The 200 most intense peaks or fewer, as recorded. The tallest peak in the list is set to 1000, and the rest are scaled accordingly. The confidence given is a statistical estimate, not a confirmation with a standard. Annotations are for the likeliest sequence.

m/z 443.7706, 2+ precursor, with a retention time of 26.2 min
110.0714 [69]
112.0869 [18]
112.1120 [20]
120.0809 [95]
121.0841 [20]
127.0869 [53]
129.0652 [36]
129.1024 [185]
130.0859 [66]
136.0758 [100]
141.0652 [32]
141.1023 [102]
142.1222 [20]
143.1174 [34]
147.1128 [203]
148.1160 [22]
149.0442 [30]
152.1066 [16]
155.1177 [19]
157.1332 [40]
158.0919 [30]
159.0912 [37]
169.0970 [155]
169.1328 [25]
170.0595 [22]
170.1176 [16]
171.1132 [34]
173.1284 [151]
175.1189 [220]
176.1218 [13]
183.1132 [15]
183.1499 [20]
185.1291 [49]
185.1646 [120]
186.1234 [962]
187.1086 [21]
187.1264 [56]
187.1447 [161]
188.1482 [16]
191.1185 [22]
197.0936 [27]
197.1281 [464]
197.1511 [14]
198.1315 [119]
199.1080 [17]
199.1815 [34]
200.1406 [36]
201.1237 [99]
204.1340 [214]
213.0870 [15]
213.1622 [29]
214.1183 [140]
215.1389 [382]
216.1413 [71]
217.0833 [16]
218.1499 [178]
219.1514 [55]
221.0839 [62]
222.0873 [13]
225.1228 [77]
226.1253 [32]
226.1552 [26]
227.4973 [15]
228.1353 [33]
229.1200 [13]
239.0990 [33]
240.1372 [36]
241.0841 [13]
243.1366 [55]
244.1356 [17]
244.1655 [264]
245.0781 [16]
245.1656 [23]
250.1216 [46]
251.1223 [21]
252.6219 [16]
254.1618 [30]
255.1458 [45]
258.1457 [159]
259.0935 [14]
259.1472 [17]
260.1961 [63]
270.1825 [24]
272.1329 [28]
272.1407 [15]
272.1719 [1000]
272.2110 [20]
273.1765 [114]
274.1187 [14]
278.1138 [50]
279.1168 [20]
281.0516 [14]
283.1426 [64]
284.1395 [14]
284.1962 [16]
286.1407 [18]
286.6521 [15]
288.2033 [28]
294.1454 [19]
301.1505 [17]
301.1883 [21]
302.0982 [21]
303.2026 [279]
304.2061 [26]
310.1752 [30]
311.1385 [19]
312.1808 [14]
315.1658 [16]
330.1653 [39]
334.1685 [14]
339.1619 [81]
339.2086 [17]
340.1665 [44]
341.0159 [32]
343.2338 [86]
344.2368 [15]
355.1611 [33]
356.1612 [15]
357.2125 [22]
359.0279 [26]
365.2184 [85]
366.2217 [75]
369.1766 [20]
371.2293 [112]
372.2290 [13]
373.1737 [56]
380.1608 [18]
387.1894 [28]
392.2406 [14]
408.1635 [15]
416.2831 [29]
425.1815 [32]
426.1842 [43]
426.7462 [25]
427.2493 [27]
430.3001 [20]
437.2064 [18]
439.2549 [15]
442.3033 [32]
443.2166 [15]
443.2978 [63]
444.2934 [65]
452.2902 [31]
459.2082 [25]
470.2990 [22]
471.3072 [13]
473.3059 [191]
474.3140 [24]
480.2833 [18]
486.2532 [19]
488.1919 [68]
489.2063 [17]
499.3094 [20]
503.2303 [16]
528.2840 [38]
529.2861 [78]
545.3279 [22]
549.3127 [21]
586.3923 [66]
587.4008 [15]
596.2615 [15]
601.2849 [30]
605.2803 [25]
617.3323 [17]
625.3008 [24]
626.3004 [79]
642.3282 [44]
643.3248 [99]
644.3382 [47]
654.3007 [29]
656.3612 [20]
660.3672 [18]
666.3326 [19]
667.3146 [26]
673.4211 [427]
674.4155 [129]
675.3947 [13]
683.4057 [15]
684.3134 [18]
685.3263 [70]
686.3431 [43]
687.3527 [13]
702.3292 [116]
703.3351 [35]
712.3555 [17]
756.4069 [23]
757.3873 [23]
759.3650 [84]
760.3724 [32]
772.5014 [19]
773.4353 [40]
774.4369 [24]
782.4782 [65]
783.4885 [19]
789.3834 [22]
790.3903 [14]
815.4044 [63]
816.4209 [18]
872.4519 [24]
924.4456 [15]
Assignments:
m/z 147.1128: y1 +K
m/z 204.1340: y2 +G
m/z 303.2026: y3 +V
m/z 416.2831: y4 +I
m/z 473.3059: y5 +G
m/z 586.3923: y6 +I
m/z 673.4211: y7 +S
m/z 214.1183: b2 +NV
m/z 301.1505: b3 +S
m/z 683.4057: b7
m/z 129.1024: y1-H2O
m/z 130.0859: y1-NH3
m/z 187.1086: y2-NH3
m/z 197.0936: b2-NH3
m/z 283.1426: b3-H2O
m/z 186.1234: a2
m/z 258.1457: internal SIG
m/z 270.1825: internal GIV
m/z 284.1962: internal IGI
m/z 357.2125: internal VSIG
m/z 371.2293: internal SIGI
m/z 148.1160: y1 M+1
m/z 187.1264: a2 M+1
m/z 259.1472: internal SIG M+1
m/z 304.2061: y3 M+1
m/z 372.2290: internal SIGI M+1
m/z 474.3140: y5 M+1
m/z 587.4008: y6 M+1
First choice: NVSIGIVGK
Confidence in the match: 99%
Molecular formula: C39H71N11O12
Calculated monoisotopic mass: 885.5284 Da
Share of listed intensity explained: 28%
Bond coverage: 7 of 8
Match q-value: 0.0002
Protein match: Proteasome subunit alpha type-1 (PSMA1, Q3T0X5)
Organism: Bos taurus
Observed mass: 885.527 Da
Residues the ladder does not order: N1-V2

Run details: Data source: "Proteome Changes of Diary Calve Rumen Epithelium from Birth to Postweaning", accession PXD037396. Taxon: Bos taurus. Peptides were produced with trypsin as the protease. Fragmentation was carried out by HCD, with Q Exactive HF as the instrument.